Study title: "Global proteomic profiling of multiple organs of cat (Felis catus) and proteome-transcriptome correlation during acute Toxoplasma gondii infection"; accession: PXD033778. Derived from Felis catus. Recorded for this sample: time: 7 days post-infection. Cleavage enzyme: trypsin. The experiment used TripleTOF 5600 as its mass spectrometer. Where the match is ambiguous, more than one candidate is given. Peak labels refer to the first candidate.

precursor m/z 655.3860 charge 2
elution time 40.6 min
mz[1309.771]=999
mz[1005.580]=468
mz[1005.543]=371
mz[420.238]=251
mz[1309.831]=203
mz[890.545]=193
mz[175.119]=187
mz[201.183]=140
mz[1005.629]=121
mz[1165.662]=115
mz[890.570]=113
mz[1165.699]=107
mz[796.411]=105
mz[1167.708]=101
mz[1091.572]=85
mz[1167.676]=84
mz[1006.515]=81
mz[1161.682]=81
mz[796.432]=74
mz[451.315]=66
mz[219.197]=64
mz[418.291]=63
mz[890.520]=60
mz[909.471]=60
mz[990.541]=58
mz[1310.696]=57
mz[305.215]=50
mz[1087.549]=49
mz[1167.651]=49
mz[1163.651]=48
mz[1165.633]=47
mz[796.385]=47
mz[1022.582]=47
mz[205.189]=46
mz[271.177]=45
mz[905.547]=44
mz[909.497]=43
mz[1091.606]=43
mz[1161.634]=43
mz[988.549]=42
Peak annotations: 175.119 y1, 271.177 y2-NH3, 305.215 intact tag, 420.238 b1, 796.411 b4, 890.545 y7, 909.497 b5, 1022.582 b6, 1309.771 parent
Rank 1: [iTRAQ8plex]-DFTQLLLR
Certainty: 99%
Modified residues: an iTRAQ 8-plex tag on the N-terminus
Chemical formula: C53[13C]7H100N15[15N]O16
Monoisotopic mass: 1308.7708 Da
Error: -10.2 ppm
Matched intensity: 39%
Protein match: WDFY family member 4 (WDFY4, A0ABI7WG71)
Taxon: Felis catus
Precursor neutral mass: 1308.757 Da